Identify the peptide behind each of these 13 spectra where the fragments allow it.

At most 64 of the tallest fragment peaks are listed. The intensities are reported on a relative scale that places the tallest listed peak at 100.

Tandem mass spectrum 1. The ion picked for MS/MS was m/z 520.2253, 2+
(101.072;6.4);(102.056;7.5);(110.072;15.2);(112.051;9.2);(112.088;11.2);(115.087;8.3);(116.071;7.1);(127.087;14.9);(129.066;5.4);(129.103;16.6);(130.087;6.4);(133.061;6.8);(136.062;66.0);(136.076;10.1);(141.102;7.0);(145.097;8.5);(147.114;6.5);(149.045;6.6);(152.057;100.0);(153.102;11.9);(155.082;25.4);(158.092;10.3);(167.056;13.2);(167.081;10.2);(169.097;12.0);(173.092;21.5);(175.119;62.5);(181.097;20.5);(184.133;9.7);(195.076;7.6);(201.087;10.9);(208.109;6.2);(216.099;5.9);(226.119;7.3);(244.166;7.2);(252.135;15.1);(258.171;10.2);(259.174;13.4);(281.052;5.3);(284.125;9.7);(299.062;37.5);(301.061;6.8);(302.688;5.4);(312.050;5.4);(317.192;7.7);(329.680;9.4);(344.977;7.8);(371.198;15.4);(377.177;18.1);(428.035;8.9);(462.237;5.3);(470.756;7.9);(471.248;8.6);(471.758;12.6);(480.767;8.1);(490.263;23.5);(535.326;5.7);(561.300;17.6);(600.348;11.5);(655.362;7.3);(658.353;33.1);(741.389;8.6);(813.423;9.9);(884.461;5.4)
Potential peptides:
* AET(+79.97)PAISDR, secure, 99%
Mods: phosphorylation on T3
Backbone bonds with an ion: 6 of 8
Taxon: Neurospora crassa
Neutral mass: 1038.436 Da
Stretches of unproven order: A1-E2, S7-D8
Fragment annotation: 175.119: y1, 377.177: y3, 490.263: y4, 561.300: y5, 658.353: y6, 329.680: y6²⁺, 201.087: b2, 158.092: y1-NH3, 741.389: y7-H3PO4, 371.198: y7-H3PO4²⁺, 284.125: b3-H3PO4, 173.092: a2, 102.056: immonium E, 112.088: immonium R-NH3

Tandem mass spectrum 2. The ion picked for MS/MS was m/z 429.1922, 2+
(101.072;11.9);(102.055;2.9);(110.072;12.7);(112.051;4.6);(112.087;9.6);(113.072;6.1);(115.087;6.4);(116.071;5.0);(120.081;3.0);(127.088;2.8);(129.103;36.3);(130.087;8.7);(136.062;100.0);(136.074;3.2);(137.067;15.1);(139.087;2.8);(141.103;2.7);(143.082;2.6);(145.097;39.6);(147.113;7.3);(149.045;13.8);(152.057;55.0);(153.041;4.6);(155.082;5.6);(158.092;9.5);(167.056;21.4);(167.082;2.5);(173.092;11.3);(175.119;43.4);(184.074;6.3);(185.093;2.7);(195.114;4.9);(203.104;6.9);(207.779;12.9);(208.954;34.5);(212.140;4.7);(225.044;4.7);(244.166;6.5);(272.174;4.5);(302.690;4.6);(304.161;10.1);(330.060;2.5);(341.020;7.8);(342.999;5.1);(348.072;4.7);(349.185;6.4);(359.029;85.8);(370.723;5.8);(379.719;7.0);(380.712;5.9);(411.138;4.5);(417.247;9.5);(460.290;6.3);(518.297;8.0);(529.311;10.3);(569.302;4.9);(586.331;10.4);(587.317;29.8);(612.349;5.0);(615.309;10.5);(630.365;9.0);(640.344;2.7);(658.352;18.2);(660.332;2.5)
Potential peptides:
* TAS(+79.97)TLER, probable, 95%
Mods: phosphorylation on S3
Backbone bonds with an ion: 5 of 6
Taxon: Neurospora crassa
Neutral mass: 856.370 Da
Stretches of unproven order: T1-A2
Fragment annotation: 175.119: y1, 304.161: y2, 417.247: y3, 518.297: y4, 173.092: b2, 158.092: y1-NH3, 587.317: y5-H3PO4, 658.352: y6-H3PO4, 155.082: b2-H2O, 145.097: a2, 102.055: immonium E, 112.087: immonium R-NH3

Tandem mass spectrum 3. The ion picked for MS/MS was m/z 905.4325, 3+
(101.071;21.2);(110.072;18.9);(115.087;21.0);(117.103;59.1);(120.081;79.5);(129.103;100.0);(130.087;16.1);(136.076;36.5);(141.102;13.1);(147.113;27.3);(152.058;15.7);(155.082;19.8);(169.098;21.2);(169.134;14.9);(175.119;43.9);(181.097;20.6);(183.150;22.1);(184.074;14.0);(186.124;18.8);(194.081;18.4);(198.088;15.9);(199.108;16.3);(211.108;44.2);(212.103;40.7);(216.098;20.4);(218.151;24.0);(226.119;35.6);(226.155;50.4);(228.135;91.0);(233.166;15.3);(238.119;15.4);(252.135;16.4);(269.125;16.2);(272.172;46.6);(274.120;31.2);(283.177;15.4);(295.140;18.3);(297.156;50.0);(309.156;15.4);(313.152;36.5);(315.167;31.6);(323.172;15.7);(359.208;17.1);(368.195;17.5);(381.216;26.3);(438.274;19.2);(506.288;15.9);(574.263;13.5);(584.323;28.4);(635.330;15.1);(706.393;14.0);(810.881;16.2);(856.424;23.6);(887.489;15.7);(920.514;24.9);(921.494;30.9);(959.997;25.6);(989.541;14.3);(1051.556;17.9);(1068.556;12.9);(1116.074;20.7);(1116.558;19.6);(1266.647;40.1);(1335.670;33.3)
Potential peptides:
* VQSAPNTPGFGPKS(+79.97)PTFSQYALSPR, probable, 90%
Mods: phosphorylation on S14
Backbone bonds with an ion: 9 of 24
Taxon: Neurospora crassa
Neutral mass: 2713.276 Da
Stretches of unproven order: V1-Q2, A4-S14, P15-T16, S18-Q19, Y20-L22
Fragment annotation: 175.119: y1, 272.172: y2, 359.208: y3, 706.393: y6, 921.494: y8, 1068.556: y9, 1266.647: y11, 228.135: b2, 315.167: b3, 1335.670: y12-H3PO4, 959.997: y18-H3PO4²⁺, 1116.074: y21-H3PO4²⁺, 211.108: b2-NH3, 297.156: b3-H2O, 368.195: b4-H2O, 283.177: internal-GPK, 295.140: internal-PNT-H2O, 313.152: internal-PNT, 584.323: internal-PGFGPK, 101.071: immonium Q, 120.081: immonium F, 136.076: immonium Y

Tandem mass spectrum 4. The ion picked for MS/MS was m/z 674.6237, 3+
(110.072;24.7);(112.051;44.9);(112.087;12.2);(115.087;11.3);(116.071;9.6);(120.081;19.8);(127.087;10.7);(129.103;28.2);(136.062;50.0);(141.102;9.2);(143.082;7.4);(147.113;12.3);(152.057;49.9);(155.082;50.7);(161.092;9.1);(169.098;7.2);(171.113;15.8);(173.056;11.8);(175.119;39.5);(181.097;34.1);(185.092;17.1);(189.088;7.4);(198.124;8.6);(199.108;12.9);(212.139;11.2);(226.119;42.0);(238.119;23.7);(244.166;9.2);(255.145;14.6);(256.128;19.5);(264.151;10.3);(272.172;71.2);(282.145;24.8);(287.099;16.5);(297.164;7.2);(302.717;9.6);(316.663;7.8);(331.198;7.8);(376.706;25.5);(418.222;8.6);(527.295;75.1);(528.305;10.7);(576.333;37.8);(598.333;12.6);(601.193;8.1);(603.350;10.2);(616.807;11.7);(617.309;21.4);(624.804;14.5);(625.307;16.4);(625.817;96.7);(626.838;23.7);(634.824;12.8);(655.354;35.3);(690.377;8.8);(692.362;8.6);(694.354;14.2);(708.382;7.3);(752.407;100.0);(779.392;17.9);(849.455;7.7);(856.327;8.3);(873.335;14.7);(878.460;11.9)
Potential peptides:
* DGNFSDPGT(+79.97)PTTPGAPGTPR, outside chance, 35%
* DGNFSDPGTPTT(+79.97)PGAPGTPR, outside chance, 30%
* DGNFS(+79.97)DPGTPTTPGAPGTPR, outside chance, 15%
* DGNFSDPGTPT(+79.97)TPGAPGTPR, outside chance, 5%
Taxon: Neurospora crassa
Neutral mass: 2020.849 Da
Fragment annotation (best match): 175.119: y1, 272.172: y2, 527.295: y5, 264.151: y5²⁺, 598.333: y6, 655.354: y7, 752.407: y8, 376.706: y8²⁺, 173.056: b2, 287.099: b3, 255.145: y2-NH3, 418.222: y9-H2O²⁺, 873.335: b9-H3PO4, 226.119: internal-PGA, 238.119: internal-TPG-H2O, 256.128: internal-TPG, 112.087: immonium R-NH3, 120.081: immonium F

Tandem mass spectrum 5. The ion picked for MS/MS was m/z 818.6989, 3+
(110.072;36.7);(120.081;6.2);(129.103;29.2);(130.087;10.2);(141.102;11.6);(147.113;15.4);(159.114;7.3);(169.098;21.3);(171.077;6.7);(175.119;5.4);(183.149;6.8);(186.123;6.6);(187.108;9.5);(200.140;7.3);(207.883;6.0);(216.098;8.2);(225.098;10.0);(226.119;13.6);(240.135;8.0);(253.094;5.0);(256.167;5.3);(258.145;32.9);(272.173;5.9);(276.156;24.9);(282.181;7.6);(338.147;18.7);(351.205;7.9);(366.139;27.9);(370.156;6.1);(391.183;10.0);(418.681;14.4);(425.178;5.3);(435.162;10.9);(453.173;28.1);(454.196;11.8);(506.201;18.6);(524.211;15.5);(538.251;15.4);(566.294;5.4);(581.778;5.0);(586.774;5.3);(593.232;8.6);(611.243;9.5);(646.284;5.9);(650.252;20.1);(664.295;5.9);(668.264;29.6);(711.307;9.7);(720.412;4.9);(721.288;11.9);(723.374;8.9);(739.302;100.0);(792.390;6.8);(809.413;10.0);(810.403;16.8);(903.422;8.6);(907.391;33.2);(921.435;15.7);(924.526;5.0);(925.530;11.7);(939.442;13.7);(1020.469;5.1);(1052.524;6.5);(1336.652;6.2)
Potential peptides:
* (+42.01)-ADHSASGAPALST(+79.97)NIESGKFDEK, uncertain, 50%
* (+42.01)-ADHSASGAPALS(+79.97)TNIESGKFDEK, uncertain, 50%
Taxon: Neurospora crassa
Neutral mass: 2453.075 Da
Fragment annotation (best match): 147.113: y1, 276.156: y2, 391.183: y3, 538.251: y4, 723.374: y6, 810.403: y7, 939.442: y8, 1052.524: y9, 366.139: b3, 453.173: b4, 524.211: b5, 611.243: b6, 668.264: b7, 739.302: b8, 370.156: b8²⁺, 418.681: b9²⁺, 907.391: b10, 454.196: b10²⁺, 1020.469: b11, 129.103: y1-H2O, 130.087: y1-NH3, 258.145: y2-H2O, 792.390: y7-H2O, 921.435: y8-H2O, 809.413: y15-H3PO4²⁺, 435.162: b4-H2O, 506.201: b5-H2O, 593.232: b6-H2O, 650.252: b7-H2O, 721.288: b8-H2O, 338.147: a3, 425.178: a4, 711.307: a8, 141.102: internal-AP-CO, 169.098: internal-AP, 186.123: internal-GK, 216.098: internal-ASG, 225.098: internal-HS, 226.119: internal-GAP, 240.135: internal-APA, 253.094: internal-DH, 282.181: internal-PAL, 110.072: immonium H, 120.081: immonium F

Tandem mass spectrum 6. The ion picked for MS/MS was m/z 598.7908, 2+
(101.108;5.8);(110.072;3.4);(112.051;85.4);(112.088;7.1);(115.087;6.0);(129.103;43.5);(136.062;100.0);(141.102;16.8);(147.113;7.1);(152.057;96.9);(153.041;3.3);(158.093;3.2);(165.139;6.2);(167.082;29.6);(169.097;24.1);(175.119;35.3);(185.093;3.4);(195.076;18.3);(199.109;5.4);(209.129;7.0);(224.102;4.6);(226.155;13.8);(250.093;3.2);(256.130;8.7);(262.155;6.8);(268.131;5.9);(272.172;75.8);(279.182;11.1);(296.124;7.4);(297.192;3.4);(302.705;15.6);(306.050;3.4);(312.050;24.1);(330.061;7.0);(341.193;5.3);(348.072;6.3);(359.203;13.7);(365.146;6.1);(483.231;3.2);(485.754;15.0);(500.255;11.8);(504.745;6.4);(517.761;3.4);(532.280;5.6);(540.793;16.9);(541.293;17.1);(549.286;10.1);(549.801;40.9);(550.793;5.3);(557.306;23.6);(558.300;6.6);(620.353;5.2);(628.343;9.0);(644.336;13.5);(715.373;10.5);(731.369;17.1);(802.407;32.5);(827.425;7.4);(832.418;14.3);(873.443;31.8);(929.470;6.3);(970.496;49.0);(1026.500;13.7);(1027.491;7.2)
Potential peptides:
* KPASSS(+79.97)TVSPR, outside chance, 35%
* KPASSST(+79.97)VSPR, outside chance, 20%
* KPASSSTVS(+79.97)PR, outside chance, 20%
* KPASS(+79.97)STVSPR, outside chance, 10%
Taxon: Neurospora crassa
Neutral mass: 1195.567 Da
Fragment annotation (best match): 175.119: y1, 272.172: y2, 359.203: y3, 226.155: b2, 297.192: b3, 158.093: y1-NH3, 341.193: y3-H2O, 628.343: y6-H3PO4, 715.373: y7-H3PO4, 802.407: y8-H3PO4, 873.443: y9-H3PO4, 970.496: y10-H3PO4, 485.754: y10-H3PO4²⁺, 209.129: b2-NH3, 279.182: b3-H2O, 827.425: b9-H3PO4, 101.108: a1, 549.801: parent-H3PO4²⁺, 256.130: internal-PAS, 112.088: immonium R-NH3

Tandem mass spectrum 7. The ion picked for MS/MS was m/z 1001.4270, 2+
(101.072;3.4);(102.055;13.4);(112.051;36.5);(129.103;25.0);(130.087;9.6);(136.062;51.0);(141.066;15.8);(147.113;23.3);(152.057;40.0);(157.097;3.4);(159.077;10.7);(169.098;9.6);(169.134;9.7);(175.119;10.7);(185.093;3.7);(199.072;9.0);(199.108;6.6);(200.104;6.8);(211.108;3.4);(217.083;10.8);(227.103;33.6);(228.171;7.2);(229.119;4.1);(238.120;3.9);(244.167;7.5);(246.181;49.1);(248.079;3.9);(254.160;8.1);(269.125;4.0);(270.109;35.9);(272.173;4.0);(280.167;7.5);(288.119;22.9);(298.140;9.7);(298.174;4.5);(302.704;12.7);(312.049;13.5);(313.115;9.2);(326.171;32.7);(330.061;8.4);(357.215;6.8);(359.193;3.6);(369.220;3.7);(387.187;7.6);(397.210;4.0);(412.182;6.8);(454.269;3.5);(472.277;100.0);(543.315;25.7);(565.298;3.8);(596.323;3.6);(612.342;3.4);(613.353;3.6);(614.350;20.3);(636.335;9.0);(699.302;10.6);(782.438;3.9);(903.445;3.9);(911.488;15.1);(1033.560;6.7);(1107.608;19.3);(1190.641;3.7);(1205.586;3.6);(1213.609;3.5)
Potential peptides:
* ASEVDNT(+79.97)PVES(+79.97)VAAPEVK, secure, 99%
Mods: phosphorylation on T7 and phosphorylation on S11
Backbone bonds with an ion: 9 of 17
Taxon: Neurospora crassa
Neutral mass: 2000.839 Da
Stretches of unproven order: A1-S2, D5-T7, P8-V12, P15-E16
Fragment annotation: 147.113: y1, 246.181: y2, 472.277: y4, 543.315: y5, 614.350: y6, 1205.586: y11, 159.077: b2, 288.119: b3, 387.187: b4, 129.103: y1-H2O, 130.087: y1-NH3, 228.171: y2-H2O, 357.215: y3-H2O, 454.269: y4-H2O, 782.438: y8-H3PO4, 911.488: y9-H3PO4, 1107.608: y11-H3PO4, 141.066: b2-H2O, 270.109: b3-H2O, 699.302: b7-H3PO4, 359.193: a4, 169.098: internal-AP, 199.072: internal-SE-H2O, 199.108: internal-PE-CO, 211.108: internal-EV-H2O, 217.083: internal-SE, 227.103: internal-PE, 229.119: internal-EV, 298.140: internal-APE, 326.171: internal-PVE, 397.210: internal-APEV, 102.055: immonium E

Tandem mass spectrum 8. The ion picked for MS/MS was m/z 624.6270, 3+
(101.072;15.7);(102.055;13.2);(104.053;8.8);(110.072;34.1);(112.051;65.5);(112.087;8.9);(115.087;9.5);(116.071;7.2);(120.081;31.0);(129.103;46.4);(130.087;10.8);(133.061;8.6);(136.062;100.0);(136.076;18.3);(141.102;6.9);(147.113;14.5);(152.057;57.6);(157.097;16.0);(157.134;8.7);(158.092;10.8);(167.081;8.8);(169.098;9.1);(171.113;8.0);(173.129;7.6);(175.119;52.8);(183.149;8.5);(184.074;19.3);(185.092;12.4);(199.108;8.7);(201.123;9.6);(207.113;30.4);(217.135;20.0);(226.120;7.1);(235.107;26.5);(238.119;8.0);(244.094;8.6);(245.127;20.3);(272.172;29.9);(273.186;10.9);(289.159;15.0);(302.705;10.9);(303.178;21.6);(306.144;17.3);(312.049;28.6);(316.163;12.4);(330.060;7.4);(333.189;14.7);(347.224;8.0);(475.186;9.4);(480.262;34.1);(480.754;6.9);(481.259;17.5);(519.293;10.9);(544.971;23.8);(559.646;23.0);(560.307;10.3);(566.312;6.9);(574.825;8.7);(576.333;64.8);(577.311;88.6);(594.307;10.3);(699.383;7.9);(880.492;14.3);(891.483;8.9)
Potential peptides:
* KAGYVPTASMS(+79.97)PALDQR, uncertain, 45%
* KAGYVPTAS(+79.97)MSPALDQR, outside chance, 30%
* KAGYVPT(+79.97)ASMSPALDQR, outside chance, 10%
Taxon: Neurospora crassa
Neutral mass: 1870.859 Da
Fragment annotation (best match): 175.119: y1, 303.178: y2, 699.383: y6, 519.293: b5, 158.092: y1-NH3, 120.081: b3-H2O²⁺, 101.072: immonium Q, 104.053: immonium M, 112.087: immonium R-NH3, 136.076: immonium Y

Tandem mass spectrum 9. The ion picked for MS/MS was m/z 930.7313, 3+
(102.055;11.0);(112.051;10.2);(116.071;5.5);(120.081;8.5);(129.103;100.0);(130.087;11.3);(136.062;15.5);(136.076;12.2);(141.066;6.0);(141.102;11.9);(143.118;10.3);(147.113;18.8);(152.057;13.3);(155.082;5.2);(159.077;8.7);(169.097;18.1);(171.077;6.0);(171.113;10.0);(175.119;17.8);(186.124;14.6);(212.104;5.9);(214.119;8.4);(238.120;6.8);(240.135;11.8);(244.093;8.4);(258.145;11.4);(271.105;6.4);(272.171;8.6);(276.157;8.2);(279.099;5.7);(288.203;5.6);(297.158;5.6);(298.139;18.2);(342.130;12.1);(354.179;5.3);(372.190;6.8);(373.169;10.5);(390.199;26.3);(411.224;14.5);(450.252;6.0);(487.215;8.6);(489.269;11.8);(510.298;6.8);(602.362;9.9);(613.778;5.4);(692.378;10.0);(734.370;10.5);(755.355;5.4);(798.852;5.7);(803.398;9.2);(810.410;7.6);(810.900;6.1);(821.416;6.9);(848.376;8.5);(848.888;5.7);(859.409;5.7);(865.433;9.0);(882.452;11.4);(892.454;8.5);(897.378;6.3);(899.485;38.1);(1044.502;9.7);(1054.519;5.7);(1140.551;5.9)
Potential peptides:
* GEKGDSSAGS(+79.97)RPDSAT(+79.97)EVPAELVNEK, outside chance, 20%
* GEKGDSS(+79.97)AGSRPDSAT(+79.97)EVPAELVNEK, outside chance, 15%
* GEKGDS(+79.97)SAGSRPDSAT(+79.97)EVPAELVNEK, outside chance, 15%
* GEKGDSSAGS(+79.97)RPDS(+79.97)ATEVPAELVNEK, outside chance, 10%
Neutral mass: 2789.172 Da
Fragment annotation (best match): 147.113: y1, 276.157: y2, 390.199: y3, 489.269: y4, 602.362: y5, 899.485: y8, 450.252: y8²⁺, 372.190: b4, 487.215: b5, 129.103: y1-H2O, 130.087: y1-NH3, 258.145: y2-H2O, 373.169: y3-NH3, 882.452: y8-NH3, 297.158: b3-H2O, 298.139: b3-NH3, 354.179: b4-H2O, 613.778: b13-H3PO4²⁺, 897.378: b18-H3PO4²⁺, 159.077: a2, 411.224: internal-PAEL, 510.298: internal-PAELV, 102.055: immonium E

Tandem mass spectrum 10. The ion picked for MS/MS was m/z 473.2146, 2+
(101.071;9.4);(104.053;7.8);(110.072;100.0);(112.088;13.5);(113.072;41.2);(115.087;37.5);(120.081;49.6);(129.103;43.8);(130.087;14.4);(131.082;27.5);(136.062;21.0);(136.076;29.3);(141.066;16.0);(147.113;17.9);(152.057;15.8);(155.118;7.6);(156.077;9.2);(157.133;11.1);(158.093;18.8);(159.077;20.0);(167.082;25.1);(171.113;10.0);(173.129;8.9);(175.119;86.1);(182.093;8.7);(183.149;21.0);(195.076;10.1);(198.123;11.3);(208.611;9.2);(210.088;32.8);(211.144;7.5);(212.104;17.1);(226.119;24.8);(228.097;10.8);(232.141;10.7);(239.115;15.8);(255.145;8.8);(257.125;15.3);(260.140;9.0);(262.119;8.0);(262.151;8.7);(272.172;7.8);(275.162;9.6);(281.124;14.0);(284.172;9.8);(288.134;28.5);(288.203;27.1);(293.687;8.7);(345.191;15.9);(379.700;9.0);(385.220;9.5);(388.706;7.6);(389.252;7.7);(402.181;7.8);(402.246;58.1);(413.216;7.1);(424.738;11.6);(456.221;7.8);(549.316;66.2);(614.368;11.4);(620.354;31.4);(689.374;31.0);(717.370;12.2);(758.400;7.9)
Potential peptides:
* ASS(+79.97)AFNIR, secure, 98%
Mods: phosphorylation on S3
Backbone bonds with an ion: 6 of 7
Taxon: Neurospora crassa
Neutral mass: 944.415 Da
Stretches of unproven order: A1-S2
Fragment annotation: 175.119: y1, 288.203: y2, 402.246: y3, 549.316: y4, 275.162: y4²⁺, 620.354: y5, 159.077: b2, 158.093: y1-NH3, 385.220: y3-NH3, 689.374: y6-H3PO4, 345.191: y6-H3PO4²⁺, 388.706: y7-H3PO4²⁺, 141.066: b2-H2O, 228.097: b3-H3PO4, 131.082: a2, 112.088: immonium R-NH3, 120.081: immonium F

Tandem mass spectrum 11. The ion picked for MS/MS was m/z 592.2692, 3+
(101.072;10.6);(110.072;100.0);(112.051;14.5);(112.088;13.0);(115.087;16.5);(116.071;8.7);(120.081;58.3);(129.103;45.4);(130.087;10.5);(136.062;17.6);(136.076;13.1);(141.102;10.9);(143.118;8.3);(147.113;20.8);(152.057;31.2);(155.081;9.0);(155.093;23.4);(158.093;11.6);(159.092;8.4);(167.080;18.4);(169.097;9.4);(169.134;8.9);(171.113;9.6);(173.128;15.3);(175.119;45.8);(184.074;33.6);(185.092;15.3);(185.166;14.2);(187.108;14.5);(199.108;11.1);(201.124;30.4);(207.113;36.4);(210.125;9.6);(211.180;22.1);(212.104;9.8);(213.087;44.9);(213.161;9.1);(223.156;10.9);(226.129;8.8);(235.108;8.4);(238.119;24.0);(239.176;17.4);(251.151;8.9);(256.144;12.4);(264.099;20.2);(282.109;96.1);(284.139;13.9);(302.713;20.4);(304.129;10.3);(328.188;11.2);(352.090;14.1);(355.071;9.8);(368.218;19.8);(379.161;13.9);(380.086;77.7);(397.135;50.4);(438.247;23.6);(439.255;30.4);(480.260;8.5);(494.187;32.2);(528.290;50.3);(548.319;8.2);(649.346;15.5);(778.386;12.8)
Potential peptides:
* SFS(+79.97)APWLQEPNPGHK, favoured, 75%
* S(+79.97)FSAPWLQEPNPGHK, outside chance, 10%
Taxon: Neurospora crassa
Neutral mass: 1773.786 Da
Fragment annotation (best match): 147.113: y1, 438.247: y4, 649.346: y6, 778.386: y7, 235.108: b2, 129.103: y1-H2O, 130.087: y1-NH3, 304.129: b3-H3PO4, 207.113: a2, 101.072: immonium Q, 110.072: immonium H, 120.081: immonium F, 159.092: immonium W

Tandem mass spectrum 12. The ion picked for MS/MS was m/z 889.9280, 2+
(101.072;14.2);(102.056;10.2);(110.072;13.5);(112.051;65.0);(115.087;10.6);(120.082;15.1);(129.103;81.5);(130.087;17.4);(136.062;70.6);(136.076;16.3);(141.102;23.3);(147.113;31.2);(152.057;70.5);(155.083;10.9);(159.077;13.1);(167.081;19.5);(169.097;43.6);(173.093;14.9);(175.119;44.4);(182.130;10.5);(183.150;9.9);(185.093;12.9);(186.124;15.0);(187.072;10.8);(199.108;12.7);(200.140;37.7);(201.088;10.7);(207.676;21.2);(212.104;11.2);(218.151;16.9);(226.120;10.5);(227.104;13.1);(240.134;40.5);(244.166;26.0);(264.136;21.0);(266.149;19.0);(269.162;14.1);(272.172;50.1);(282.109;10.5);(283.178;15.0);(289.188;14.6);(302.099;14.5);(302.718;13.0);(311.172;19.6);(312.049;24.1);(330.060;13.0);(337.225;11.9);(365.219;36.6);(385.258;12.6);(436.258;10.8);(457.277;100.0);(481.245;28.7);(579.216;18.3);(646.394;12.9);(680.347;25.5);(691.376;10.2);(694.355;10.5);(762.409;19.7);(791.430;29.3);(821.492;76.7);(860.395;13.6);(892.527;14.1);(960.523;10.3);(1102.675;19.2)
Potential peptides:
* AKS(+79.97)ET(+79.97)PIAPPAVPAAAK, secure, 99%
Mods: phosphorylation on S3 and phosphorylation on T5
Backbone bonds with an ion: 8 of 16
Taxon: Neurospora crassa
Neutral mass: 1777.841 Da
Stretches of unproven order: A1-K2, S3-T5, P6-I7, P9-V12, P13-A14
Fragment annotation: 147.113: y1, 218.151: y2, 289.188: y3, 457.277: y5, 821.492: y9, 892.527: y10, 1102.675: y12, 200.140: b2, 129.103: y1-H2O, 130.087: y1-NH3, 182.130: b2-H2O, 269.162: b3-H3PO4, 579.216: b5-H3PO4, 860.395: b8-H3PO4, 240.134: internal-PAA, 266.149: internal-APP, 311.172: internal-PAAA, 365.219: internal-PPAV, 436.258: internal-PAVPA, 102.056: immonium E

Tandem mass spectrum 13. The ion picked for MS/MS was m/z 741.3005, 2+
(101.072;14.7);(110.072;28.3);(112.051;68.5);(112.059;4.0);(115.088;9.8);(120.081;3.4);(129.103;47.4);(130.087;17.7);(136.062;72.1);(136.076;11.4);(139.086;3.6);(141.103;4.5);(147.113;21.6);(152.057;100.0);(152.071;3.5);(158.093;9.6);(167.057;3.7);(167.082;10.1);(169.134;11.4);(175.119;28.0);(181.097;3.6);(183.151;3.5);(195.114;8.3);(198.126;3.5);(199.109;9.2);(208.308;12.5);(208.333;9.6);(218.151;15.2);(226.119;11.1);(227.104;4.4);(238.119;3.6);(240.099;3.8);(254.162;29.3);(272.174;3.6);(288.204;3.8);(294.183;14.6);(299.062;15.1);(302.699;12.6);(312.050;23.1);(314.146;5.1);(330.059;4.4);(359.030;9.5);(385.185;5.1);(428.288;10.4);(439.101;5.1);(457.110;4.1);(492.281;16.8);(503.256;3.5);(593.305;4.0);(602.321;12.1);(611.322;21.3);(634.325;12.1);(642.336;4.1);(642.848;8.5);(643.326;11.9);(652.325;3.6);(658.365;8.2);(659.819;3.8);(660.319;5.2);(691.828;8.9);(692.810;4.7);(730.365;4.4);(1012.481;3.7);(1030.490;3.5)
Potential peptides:
* RPSS(+79.97)M(+15.99)PGT(+79.97)PTFK, outside chance, 35%
* RPS(+79.97)S(+79.97)M(+15.99)PGTPTFK, outside chance, 30%
* RPS(+79.97)SM(+15.99)PGT(+79.97)PTFK, outside chance, 25%
Taxon: Neurospora crassa
Neutral mass: 1480.586 Da
Fragment annotation (best match): 147.113: y1, 294.183: y2, 492.281: y4, 254.162: b2, 129.103: y1-H2O, 130.087: y1-NH3, 120.081: immonium F

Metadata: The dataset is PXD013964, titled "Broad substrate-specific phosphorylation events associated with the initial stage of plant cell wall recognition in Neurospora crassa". The sample analysed here came from Neurospora crassa. The protease used was trypsin. What were the spectra measured on? Q Exactive.